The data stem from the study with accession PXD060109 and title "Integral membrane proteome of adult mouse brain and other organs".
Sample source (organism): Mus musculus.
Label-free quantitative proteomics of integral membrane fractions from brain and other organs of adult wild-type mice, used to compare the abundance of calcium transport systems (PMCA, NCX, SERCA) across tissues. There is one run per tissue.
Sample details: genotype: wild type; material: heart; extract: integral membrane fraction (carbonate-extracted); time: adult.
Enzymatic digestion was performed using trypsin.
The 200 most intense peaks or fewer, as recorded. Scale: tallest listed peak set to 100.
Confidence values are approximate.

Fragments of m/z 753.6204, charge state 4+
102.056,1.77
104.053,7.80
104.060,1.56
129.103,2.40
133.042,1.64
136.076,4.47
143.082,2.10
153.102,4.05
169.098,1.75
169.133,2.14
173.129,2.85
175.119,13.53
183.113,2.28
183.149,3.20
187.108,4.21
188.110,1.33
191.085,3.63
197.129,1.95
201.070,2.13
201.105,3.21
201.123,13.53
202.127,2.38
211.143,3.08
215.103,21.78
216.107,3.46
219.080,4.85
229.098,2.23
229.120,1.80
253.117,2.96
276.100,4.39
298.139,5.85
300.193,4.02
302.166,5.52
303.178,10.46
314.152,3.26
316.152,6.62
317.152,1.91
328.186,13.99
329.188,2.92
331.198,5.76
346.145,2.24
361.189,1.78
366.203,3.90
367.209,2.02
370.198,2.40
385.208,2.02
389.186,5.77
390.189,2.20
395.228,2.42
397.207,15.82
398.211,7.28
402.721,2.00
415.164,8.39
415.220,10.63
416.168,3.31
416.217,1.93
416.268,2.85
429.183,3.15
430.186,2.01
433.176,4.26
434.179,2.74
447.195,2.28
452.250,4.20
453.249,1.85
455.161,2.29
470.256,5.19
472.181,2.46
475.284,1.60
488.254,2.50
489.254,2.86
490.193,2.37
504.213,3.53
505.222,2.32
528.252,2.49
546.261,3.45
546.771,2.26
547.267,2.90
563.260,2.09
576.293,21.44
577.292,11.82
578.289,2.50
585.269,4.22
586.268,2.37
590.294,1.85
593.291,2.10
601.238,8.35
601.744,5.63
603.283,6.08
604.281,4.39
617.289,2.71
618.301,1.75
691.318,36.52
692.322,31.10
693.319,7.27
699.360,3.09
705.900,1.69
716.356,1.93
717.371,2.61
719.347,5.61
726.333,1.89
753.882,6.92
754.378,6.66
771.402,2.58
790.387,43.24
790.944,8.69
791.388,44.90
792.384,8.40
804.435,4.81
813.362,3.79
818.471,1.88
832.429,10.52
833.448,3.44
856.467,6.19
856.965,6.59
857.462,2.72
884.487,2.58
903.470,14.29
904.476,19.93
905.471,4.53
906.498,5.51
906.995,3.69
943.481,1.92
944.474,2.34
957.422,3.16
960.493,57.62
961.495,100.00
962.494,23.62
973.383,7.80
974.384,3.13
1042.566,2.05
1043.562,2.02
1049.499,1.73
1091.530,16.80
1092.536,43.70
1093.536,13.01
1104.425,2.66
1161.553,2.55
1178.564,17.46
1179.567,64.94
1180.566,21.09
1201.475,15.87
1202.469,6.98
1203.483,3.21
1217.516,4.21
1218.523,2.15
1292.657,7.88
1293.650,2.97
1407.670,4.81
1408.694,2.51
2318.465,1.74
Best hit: KLDREEIKPVMALGMVPMC(cam)SYQMER, 0.90
Modifications: carbamidomethylation on C19
Chemical formula: C128H215N35O38S5
Mass error: -1.5 ppm
Bond coverage: 12 of 24
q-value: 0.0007
Observed mass: 3010.452 Da
Order not shown by the fragments: K1-E6, K8-A12, L13-G14, Q22-E24
Assigned peaks: imm(E) (102.056) | imm(M) (104.053) | imm(C(cam)) (133.042) | imm(Y) (136.076) | y1 (175.119) | y4 (563.260) | y9 2+ (601.238) | y9 2+ isotope (601.744) | b12 2+ (705.900) | y5 (726.333) | b6 (771.402) | b14 2+ (790.944) | y6 (813.362) | b15 2+ (856.467) | b15 2+ isotope (856.965) | b15 2+ 2nd isotope (857.462) | b7 (884.487) | y7 (973.383) | y7 isotope (974.384) | b19-NH3 2+ (1091.530) | y8 (1104.425) | y9 (1201.475) | y9 isotope (1202.469) | y9 2nd isotope (1203.483)
Likely co-fragmented peptide: YREVNGLPIMESNYFDPSK (3+), giving y3 (331.198) | y5 (593.291) | b6 (719.347) | b7 (832.429) | b9 (1042.566) | y10 (1217.516)